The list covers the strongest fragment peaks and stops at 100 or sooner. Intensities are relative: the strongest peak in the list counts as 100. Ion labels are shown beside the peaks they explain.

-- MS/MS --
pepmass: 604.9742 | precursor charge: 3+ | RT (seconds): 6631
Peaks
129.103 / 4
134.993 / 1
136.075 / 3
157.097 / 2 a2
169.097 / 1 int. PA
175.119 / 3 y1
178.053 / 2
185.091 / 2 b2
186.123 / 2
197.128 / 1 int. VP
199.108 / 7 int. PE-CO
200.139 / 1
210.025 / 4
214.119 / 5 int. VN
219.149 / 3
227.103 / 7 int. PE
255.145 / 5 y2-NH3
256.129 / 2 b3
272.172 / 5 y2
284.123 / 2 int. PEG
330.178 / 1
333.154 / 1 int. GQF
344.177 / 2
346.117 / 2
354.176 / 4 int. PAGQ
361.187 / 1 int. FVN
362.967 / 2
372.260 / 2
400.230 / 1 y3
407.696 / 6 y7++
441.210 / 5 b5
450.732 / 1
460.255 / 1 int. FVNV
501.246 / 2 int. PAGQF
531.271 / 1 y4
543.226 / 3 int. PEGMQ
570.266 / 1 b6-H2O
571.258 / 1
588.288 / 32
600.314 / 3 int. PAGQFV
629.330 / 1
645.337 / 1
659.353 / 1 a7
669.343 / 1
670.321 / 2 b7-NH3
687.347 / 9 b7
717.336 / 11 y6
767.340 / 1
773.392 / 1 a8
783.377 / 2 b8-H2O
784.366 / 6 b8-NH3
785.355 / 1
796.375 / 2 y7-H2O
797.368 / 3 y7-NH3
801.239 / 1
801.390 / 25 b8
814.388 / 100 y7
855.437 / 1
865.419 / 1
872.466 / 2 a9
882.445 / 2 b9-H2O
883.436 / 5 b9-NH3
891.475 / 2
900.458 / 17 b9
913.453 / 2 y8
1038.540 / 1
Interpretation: SPAGQFVNVVPEGMQPR [almost certain, 99%]
PTMs: none | Calculated monoisotopic mass: 1811.8989 Da | Precursor error: +1.1 ppm | Explained intensity: 78% | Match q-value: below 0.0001 | Species: Leishmania tarentolae | Precursor neutral mass: 1811.901 Da | Residues the ladder does not order: S1-P2, G4-Q5, F6-V7, E12-G13
Apparently also in the isolation window: GKESLNPVC(+57.02)NALVFPYC(+57.02)VPKK (4+), giving 186.123 b2, 372.260 y3, 629.330 b6, 891.475 y7, 1038.540 y8

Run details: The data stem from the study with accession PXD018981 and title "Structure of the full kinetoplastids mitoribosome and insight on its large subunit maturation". Species in the dataset: Leishmania tarentolae and Trypanosoma cruzi cruzi. The protease here was trypsin. MS instrument: Q Exactive | fragmentation: HCD.